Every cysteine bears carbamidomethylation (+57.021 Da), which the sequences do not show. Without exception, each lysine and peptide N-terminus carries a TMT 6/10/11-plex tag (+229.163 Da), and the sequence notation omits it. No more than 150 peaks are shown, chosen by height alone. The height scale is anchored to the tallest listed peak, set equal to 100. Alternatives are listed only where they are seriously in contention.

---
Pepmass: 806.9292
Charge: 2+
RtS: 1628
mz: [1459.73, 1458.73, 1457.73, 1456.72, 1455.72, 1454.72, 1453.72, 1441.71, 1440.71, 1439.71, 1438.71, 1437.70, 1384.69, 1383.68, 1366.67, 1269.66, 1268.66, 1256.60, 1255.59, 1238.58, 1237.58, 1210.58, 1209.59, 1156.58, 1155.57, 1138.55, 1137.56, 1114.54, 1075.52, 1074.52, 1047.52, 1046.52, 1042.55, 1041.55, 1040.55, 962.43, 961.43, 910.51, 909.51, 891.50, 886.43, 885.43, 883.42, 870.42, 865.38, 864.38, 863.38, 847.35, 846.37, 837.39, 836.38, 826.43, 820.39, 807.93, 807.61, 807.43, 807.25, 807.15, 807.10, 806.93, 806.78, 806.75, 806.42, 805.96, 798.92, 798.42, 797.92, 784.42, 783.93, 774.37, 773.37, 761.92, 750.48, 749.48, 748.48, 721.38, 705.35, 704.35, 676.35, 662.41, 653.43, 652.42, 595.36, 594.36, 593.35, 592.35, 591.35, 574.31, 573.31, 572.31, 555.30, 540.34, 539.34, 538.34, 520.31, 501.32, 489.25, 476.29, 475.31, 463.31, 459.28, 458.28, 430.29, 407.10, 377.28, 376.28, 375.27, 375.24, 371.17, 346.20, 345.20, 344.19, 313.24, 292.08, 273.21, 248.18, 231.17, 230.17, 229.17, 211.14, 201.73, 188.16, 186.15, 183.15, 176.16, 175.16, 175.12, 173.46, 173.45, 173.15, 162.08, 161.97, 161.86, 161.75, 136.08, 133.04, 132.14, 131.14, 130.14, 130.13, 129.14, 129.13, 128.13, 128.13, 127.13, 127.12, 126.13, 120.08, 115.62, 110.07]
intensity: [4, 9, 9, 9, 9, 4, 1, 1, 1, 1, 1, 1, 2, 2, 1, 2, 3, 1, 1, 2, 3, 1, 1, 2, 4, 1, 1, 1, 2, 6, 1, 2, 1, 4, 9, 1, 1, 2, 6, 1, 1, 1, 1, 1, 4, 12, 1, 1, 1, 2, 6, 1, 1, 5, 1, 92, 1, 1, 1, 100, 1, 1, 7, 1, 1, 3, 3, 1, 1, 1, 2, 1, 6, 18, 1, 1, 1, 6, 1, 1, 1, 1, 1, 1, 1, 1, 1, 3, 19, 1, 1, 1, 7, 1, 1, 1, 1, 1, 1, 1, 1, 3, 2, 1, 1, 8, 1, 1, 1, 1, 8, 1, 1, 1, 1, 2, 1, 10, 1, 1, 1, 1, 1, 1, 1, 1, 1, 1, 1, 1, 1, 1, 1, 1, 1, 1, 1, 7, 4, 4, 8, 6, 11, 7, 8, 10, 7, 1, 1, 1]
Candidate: DLDMCPLYK, probability 99%
Modified residues: only the fixed ones; Explained intensity: 65%; Cleavages seen: 8 of 8; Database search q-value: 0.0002; Protein's organism: Homo sapiens; Observed mass: 1611.844 Da
Peak assignments: 126.13 (tag reporter), 127.12 (tag reporter), 127.13 (tag reporter), 128.13 (tag reporter), 128.13 (tag reporter), 129.13 (tag reporter), 129.14 (tag reporter), 130.13 (tag reporter), 130.14 (tag reporter), 131.14 (tag reporter), 132.14 (tag reporter M+1), 133.04 (Imm-C(cam)), 136.08 (Imm-Y), 183.15 (int(PL-CO)), 211.14 (int(PL)), 230.17 (intact tag), 231.17 (intact tag M+1), 292.08 (int(MC)), 345.20 (b1), 346.20 (b1 M+1), 371.17 (int(CPL)), 375.24 (y4++), 376.28 (y1), 377.28 (y1 M+1), 407.10 (int(DMC)), 430.29 (a2), 458.28 (b2), 459.28 (b2 M+1), 539.34 (y2), 540.34 (y2 M+1), 555.30 (b3-H2O), 573.31 (b3), 574.31 (b3 M+1), 652.42 (y3), 653.43 (y3 M+1), 676.35 (a4), 704.35 (b4), 705.35 (b4 M+1), 749.48 (y4), 750.48 (y4 M+1), 797.92 (prec-H2O++), 798.42 (prec-H2O++ M+1), 798.92 (prec-H2O++ M+2), 806.93 (prec++), 836.38 (a5), 837.39 (a5 M+1), 846.37 (b5-H2O), 864.38 (b5), 865.38 (b5 M+1), 909.51 (y5), 910.51 (y5 M+1), 961.43 (b6), 962.43 (b6 M+1), 1040.55 (y6), 1041.55 (y6 M+1), 1042.55 (y6 M+2), 1046.52 (a7), 1047.52 (a7 M+1), 1074.52 (b7), 1075.52 (b7 M+1), 1137.56 (y7-H2O), 1138.55 (y7-NH3), 1155.57 (y7), 1156.58 (y7 M+1), 1209.59 (a8), 1210.58 (a8 M+1), 1237.58 (b8), 1238.58 (b8 M+1), 1268.66 (y8), 1269.66 (y8 M+1)

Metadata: Source organism: Homo sapiens. The sample: material: sperm from semen; clinical group: normal. The digesting enzyme was trypsin. Instrument: Orbitrap Fusion, HCD.